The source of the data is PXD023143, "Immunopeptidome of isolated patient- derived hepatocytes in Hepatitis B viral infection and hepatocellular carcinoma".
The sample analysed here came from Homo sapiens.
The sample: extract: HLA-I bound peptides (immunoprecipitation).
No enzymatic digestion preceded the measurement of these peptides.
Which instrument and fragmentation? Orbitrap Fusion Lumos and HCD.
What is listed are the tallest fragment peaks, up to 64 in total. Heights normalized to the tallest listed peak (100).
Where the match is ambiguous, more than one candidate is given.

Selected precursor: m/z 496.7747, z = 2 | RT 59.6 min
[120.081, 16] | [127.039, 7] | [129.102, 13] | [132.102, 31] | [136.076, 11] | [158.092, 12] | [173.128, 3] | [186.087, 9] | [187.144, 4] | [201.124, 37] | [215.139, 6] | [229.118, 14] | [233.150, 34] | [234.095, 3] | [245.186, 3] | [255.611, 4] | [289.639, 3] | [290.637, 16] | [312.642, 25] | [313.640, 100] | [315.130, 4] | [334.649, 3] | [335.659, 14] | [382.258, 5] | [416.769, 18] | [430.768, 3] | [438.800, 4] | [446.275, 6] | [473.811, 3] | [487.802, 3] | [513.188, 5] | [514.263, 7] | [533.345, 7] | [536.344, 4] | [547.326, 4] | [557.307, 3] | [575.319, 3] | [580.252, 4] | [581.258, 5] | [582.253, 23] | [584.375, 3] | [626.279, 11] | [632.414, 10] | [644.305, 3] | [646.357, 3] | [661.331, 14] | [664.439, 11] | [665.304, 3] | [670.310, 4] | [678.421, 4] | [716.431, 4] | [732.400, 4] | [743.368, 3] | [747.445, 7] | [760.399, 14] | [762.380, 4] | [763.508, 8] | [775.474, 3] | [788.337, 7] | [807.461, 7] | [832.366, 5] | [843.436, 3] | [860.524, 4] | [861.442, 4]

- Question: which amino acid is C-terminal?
  L/I, leucine or isoleucine.

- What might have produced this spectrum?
  NAEKAFVTL 0.99

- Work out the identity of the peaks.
  120.081 F immonium, 132.102 y1, 158.092 a2, 186.087 b2, 215.139 y2-H2O, 233.150 y2, 315.130 b3, 446.275 internal KAFV, 514.263 b5, 644.305 b6-NH3, 661.331 b6, 678.421 y6, 732.400 a7, 743.368 b7-NH3, 760.399 b7, 807.461 y7, 843.436 b8-H2O, 861.442 b8

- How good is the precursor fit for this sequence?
  We calculate m/z 496.7742, so the error is +1.0 ppm.

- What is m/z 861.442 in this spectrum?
  mz=861.442; ion=b8; description=the first 8 residues (NAEKAFVT), charge 1+

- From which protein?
  ATP-binding cassette sub-family C member 6 (ABCC6, O95255), residues 563 to 571.

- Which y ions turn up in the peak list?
  y1, y2, y6 and y7.